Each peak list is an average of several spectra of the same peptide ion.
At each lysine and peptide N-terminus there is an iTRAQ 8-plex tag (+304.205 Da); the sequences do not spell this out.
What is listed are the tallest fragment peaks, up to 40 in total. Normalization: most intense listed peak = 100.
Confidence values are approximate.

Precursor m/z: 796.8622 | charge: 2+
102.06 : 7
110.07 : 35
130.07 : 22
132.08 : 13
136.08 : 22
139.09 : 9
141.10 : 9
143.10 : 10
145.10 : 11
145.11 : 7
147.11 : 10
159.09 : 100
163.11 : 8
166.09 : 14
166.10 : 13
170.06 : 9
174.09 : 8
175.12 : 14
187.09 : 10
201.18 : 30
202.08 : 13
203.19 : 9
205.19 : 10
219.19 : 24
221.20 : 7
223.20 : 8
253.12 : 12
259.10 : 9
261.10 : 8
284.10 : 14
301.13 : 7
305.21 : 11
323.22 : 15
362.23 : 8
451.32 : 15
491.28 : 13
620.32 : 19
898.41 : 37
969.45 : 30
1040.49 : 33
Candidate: GEEYDAAWNSF [99%]
PTMs: only the fixed ones
From protein: Thiol:disulfide interchange protein DsbA (dsbA, P0AEG4)
Location: 138-148
Species: Escherichia coli
Stretches of unproven order: Y4-D5, W8-N9
Annotation: imm(E) (102.06), imm(Y) (136.08), imm(W) (159.09), y1 (166.09), internal-NS-CO (174.09), internal-NS (202.08), y2 (253.12), internal-EE (259.10), internal-WN (301.13), cleaved tag (305.21), b1 (362.23), b2 (491.28), b3 (620.32), b5 (898.41), b6 (969.45), b7 (1040.49)

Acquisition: This sample is of Escherichia coli origin. Fragmented using HCD.